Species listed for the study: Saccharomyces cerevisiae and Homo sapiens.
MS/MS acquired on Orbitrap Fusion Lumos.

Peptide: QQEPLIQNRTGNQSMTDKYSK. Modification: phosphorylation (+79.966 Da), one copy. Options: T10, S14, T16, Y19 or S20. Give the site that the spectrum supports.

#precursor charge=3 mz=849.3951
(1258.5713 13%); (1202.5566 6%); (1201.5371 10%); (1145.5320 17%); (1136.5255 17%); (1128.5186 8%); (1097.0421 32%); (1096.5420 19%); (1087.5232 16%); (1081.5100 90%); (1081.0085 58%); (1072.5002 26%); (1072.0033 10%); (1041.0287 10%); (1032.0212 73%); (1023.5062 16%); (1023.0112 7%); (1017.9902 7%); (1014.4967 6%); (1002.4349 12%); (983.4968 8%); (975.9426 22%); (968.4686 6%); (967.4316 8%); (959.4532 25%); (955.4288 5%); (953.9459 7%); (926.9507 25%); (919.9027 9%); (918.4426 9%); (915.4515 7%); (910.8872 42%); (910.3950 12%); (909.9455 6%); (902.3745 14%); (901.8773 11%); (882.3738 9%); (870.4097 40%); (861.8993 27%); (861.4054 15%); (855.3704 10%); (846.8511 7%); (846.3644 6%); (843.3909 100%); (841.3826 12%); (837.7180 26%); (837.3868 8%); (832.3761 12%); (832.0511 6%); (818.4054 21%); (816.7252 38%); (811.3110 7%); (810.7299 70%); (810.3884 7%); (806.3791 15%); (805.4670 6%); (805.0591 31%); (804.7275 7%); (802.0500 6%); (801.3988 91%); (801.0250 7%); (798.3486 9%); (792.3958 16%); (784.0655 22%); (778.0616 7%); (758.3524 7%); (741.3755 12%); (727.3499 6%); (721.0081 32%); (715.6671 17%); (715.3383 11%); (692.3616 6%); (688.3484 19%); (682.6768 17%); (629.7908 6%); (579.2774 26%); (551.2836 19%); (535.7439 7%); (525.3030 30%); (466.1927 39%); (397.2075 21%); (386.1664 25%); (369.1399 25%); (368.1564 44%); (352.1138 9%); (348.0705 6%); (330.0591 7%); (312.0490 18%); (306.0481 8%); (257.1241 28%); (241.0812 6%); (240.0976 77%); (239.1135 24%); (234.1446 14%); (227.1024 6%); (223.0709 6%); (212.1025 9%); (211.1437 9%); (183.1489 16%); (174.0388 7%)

So it is T10: QQEPLIQNRT(ph)GNQSMTDKYSK. The evidence from y11++ at 629.7908, y8 at 959.4532 and y11 at 1258.5713 fits T10 and not S14. T10 accounts for y6 at 741.3755, y8 at 959.4532 and y11 at 1258.5713, which T16 cannot do. Judged by y3 at 397.2075, y4 at 525.3030 and y8 at 959.4532, the fit is to T10 and not to Y19.

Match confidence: confident, 99%
Assigned peaks:
183.1489	internal PL-CO
211.1437	internal PL
227.1024	internal EP
234.1446	y2
239.1135	b2-H2O
240.0976	b2-NH3
257.1241	b2
368.1564	b3-H2O
369.1399	b3-NH3
386.1664	b3
397.2075	y3
466.1927	b4-NH3
525.3030	y4
535.7439	y9-NH3++
579.2774	b5-NH3
629.7908	y11++
692.3616	b6-NH3
721.0081	y18+++
741.3755	y6
798.3486	y13++
806.3791	y14-H3PO4++
843.3909	parent-H2O+++
846.3644	y14-H2O++
846.8511	y14-NH3++
855.3704	y14++
870.4097	y15-H3PO4++
910.3950	y15-H2O++
910.8872	y15-NH3++
926.9507	y16-H3PO4++
959.4532	y8
967.4316	y16-NH3++
975.9426	y16++
983.4968	y17-H3PO4++
1002.4349	b17-H2O++
1032.0212	y18-H3PO4++
1072.0033	y18-H2O++
1072.5002	y18-NH3++
1081.0085	y18++
1081.5100	y18++ 13C
1096.5420	y19-H3PO4++
1097.0421	y19-H3PO4++ 13C
1136.5255	y19-H2O++
1145.5320	y19++
1258.5713	y11